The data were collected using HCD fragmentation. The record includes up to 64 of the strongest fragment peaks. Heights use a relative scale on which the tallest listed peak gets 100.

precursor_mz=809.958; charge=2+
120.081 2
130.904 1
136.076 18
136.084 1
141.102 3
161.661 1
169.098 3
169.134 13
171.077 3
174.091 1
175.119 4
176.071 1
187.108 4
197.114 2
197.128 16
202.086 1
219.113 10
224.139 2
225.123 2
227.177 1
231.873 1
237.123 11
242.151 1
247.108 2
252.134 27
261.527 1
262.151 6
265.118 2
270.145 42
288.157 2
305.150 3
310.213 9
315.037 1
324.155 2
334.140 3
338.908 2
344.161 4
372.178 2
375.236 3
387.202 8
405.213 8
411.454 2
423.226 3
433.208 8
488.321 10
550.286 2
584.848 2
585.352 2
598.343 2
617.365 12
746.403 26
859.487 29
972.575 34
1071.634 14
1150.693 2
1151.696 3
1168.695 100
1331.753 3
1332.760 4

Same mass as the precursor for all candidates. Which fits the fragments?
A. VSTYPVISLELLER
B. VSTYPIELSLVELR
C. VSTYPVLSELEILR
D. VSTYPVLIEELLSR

Chosen: D (VSTYPVLIEELLSR).

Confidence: 0.99
Peak annotations:
mz,ion
175.119,y1
262.151,y2
375.236,y3
488.321,y4
617.365,y5
746.403,y6
859.487,y7
972.575,y8
1071.634,y9
1168.695,y10
584.848,y10++
1331.753,y11
187.108,b2
288.157,b3
1150.693,y10-H2O
169.098,b2-H2O
270.145,b3-H2O
433.208,b4-H2O
169.134,internal PV-CO
197.128,internal PV
227.177,internal LI
237.123,internal TY-CO
247.108,internal TY-H2O
265.118,internal TY
310.213,internal PVL
372.178,internal IEE
136.076,imm. Y
585.352,y10++ isotope
1151.696,y10-H2O isotope
1332.760,y11 isotope